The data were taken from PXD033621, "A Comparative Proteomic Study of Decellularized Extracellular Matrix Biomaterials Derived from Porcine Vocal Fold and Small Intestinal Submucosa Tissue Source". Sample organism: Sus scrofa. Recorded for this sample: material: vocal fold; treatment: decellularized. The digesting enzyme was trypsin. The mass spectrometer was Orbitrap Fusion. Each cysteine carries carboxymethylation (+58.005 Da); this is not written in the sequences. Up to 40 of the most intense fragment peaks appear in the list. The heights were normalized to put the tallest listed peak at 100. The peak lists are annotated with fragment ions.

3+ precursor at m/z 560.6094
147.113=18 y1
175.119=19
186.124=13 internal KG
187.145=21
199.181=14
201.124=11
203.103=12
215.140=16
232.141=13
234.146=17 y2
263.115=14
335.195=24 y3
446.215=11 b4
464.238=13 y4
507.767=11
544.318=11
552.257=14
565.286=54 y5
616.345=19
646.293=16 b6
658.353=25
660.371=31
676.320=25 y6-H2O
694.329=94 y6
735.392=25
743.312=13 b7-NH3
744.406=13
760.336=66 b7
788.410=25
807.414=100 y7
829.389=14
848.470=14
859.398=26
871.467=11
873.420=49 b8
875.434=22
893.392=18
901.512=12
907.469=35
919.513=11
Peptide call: MKGEAENILETETSK
How sure: 0.99
Other possibilities: none in contention
PTMs: none
Elemental formula: C69H118N18O28S
Calculated mass: 1678.8084 Da
Explained intensity: 53%
Bond coverage: 10 of 14
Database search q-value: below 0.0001
Protein: Plasminogen receptor with a C-terminal lysine (PLGRKT, A0A8D0JQ42)
Position in protein: 145-159
Residues the ladder does not order: M1-E4, A5-E6